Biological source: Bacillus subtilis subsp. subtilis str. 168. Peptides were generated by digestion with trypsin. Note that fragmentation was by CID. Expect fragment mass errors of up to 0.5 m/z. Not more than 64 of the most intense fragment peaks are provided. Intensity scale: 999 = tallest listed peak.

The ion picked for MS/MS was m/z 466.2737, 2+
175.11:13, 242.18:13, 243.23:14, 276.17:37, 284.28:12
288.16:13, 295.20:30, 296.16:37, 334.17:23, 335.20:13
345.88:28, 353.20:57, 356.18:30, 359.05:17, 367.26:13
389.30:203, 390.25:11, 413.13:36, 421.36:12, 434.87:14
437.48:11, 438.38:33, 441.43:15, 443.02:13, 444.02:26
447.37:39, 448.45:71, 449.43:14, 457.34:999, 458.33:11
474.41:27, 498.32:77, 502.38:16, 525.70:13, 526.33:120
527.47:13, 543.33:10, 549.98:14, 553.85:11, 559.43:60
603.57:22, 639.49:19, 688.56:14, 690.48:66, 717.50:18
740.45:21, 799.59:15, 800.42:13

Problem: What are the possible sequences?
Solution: QLMGIITR (very strong, 99%)

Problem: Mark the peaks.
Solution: {"276.17": "y2", "345.88": "y6^2+", "356.18": "b3-NH3", "389.30": "y3", "390.25": "y3 M+1", "413.13": "b4-NH3", "457.34": "precursor-H2O^2+", "526.33": "b5-NH3", "527.47": "b5-NH3 M+1", "559.43": "y5", "690.48": "y6", "740.45": "b7-NH3"}